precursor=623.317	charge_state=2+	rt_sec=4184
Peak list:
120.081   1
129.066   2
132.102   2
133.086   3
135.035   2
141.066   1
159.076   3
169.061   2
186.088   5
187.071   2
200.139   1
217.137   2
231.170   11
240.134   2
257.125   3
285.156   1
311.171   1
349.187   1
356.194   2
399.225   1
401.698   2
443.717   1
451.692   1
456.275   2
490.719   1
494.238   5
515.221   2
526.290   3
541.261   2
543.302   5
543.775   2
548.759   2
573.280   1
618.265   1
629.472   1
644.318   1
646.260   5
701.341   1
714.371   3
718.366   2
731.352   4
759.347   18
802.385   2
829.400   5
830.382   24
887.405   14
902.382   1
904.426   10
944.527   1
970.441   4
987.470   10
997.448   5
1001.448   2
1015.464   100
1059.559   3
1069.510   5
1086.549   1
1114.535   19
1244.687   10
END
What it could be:
1) GEDGRMIAGQVL: 99%
Modifications: none
Elemental formula: C51H88N16O18S
Monoisotopic mass: 1244.6183 Da
Bonds covered: 9 of 11
Source protein: Heterogeneous nuclear ribonucleoproteins C1/C2 (HNRNPC, P07910)
Location: 69-80
Organism: Homo sapiens
Measured neutral mass: 1244.619 Da
Order not shown by the fragments: G1-E2, G4-R5
Ions assigned: 1015.464 is b10, 830.382 is b8, 1114.535 is b11, 759.347 is b7, 887.405 is b9, 231.170 is y2, 987.470 is a10, 186.088 is internal-GQ, 646.260 is b6, 997.448 is b10-H2O, 731.352 is a7, 257.125 is internal-AGQ, 1059.559 is y10, 159.076 is a2, 132.102 is y1, 515.221 is b5, 802.385 is a8, 187.071 is b2, 356.194 is internal-AGQV, 169.061 is b2-H2O, 548.759 is b11-H2O²⁺, 129.066 is internal-AG, 944.527 is y9, 618.265 is a6, 399.225 is y4-NH3, 285.156 is internal-GQV

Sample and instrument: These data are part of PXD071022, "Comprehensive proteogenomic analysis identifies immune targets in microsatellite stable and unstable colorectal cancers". The origin of the sample is Homo sapiens. Experimental condition: material: primary tumor tissue (colon); clinical group: colorectal adenocarcinoma; extract: HLA class I peptides (W6/32 immunoprecipitation). No enzymatic digestion preceded the measurement of these peptides. Tandem mass spectra were obtained on Orbitrap Ascend.